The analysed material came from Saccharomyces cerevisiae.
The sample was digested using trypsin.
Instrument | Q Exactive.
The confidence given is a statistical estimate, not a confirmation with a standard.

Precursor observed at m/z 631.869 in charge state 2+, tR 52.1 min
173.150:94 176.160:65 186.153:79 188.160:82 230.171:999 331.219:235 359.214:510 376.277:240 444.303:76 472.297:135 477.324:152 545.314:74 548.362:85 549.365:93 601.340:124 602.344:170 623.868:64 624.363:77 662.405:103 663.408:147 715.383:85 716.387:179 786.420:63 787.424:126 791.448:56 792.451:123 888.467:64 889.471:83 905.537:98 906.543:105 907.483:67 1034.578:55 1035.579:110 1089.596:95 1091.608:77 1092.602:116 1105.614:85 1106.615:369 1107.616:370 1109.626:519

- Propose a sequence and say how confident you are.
  (+229.16)-EIENATK(+229.16)
Confidence: 0.99
Competing matches: -

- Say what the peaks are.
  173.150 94 ?
176.160 65 ?
186.153 79 ?
188.160 82 ?
230.171 999 tag ion
331.219 235 a1
359.214 510 b1
376.277 240 y1
444.303 76 a2
472.297 135 b2
477.324 152 y2
545.314 74 ?
548.362 85 y3
549.365 93 ?
601.340 124 b3
602.344 170 ?
623.868 64 ?
624.363 77 ?
662.405 103 y4
663.408 147 ?
715.383 85 b4
716.387 179 ?
786.420 63 b5
787.424 126 ?
791.448 56 y5
792.451 123 ?
888.467 64 ?
889.471 83 ?
905.537 98 ?
906.543 105 ?
907.483 67 ?
1034.578 55 ?
1035.579 110 ?
1089.596 95 ?
1091.608 77 ?
1092.602 116 ?
1105.614 85 ?
1106.615 369 ?
1107.616 370 ?
1109.626 519 ?

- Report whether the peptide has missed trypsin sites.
  It has none.

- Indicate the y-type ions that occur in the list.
  y1, y2, y3, y4 and y5.

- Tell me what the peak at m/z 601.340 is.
  The peak at m/z 601.340 is assigned to b3, which represents the first 3 residues (EIE), charge 1+.